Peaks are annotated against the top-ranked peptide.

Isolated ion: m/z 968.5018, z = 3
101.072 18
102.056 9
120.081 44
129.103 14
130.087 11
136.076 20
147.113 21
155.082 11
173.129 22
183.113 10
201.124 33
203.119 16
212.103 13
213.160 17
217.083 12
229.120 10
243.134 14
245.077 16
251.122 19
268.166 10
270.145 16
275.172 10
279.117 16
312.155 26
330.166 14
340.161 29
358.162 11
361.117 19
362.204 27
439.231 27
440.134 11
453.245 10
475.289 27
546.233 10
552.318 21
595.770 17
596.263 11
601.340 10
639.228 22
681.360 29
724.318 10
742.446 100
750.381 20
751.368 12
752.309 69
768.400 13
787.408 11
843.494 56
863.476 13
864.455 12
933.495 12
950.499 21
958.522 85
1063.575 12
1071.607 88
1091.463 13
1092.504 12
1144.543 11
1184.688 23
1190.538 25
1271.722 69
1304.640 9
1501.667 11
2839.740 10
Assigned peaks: 147.113 [y1+ +K], 275.172 [y3+ +GA], 362.204 [y4+ +S], 475.289 [y5+ +L], 742.446 [y8+ +PGI], 843.494 [y9+ +T], 958.522 [y10+ +D], 1071.607 [y11+ +I], 1184.688 [y12+ +I], 1271.722 [y13+ +S], 279.117 [b2+ +FM], 639.228 [b5+ +C(cam)AQ(deam)], 752.309 [b6+ +L], 1091.463 [b9+ +PNQ], 1190.538 [b10+ +V], 129.103 [y1-H2O+], 130.087 [y1-NH3+], 201.124 [y2-NH3+], 251.122 [a2+], 724.318 [a6+], 155.082 [PG internal], 212.103 [PN internal], 213.160 [VL internal], 217.083 [ES internal], 229.120 [ID internal], 243.134 [Q(deam)L internal], 268.166 [PGI internal], 312.155 [LES-H2O internal], 330.166 [LES internal], 340.161 [PNQ internal], 361.117 [C(cam)AQ(deam) internal], 439.231 [PNQV internal], 453.245 [LPNQ internal], 552.318 [PNQVL internal], 681.360 [PNQVLE internal], 101.072 [imm Q], 102.056 [imm E], 120.081 [imm F]
Assignment: FMC(cam)AQ(deam)LPNQVLESISIIDTPGILSGAK
Confidence: high, 99%
Mods: carbamidomethylation on C3 and deamidation on Q5 | Precursor error: +0.5 ppm | Protein: EH domain-containing protein 2 (EHD2, Q9NZN4) | Position in protein: 136-162 | Species: Homo sapiens | Residues the ladder does not order: F1-M2, C3-Q5, P7-Q9, L11-I14, P20-I22, G25-A26

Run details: Sample: Homo sapiens. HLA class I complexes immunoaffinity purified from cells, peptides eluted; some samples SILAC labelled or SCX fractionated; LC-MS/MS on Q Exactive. Recorded for this sample: material: cells; extract: HLA class I bound peptides (immunoprecipitation); fraction: SCX fraction 1. Frag. method: HCD.